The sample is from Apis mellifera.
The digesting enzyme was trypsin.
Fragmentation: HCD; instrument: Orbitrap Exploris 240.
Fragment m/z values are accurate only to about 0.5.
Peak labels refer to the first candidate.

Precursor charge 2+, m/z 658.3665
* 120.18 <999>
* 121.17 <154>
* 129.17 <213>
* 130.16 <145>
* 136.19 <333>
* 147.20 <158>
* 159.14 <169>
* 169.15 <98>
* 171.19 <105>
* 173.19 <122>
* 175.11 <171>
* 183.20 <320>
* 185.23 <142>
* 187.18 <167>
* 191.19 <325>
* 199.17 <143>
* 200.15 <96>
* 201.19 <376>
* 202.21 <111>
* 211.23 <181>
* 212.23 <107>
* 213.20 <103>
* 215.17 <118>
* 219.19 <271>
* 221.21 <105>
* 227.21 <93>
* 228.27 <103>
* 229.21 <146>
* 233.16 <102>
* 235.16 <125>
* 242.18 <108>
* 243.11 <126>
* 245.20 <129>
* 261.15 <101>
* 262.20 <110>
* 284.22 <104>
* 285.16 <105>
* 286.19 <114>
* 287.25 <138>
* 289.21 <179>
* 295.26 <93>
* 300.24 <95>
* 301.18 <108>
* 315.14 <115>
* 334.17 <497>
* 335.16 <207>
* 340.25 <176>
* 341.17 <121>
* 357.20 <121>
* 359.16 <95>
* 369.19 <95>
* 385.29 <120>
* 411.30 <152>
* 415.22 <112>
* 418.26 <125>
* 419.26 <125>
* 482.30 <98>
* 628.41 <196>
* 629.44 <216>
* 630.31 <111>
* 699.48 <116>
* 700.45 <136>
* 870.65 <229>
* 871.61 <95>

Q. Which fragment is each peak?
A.
129.17 y1-H2O
147.20 y1
191.19 a2
201.19 b2-H2O or y2-NH3
219.19 b2
289.21 y3
334.17 b3
418.26 y4
419.26 a4
628.41 y6
699.48 y7

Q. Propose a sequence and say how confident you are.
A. FADIGLAPLEAAK
Match probability: 99%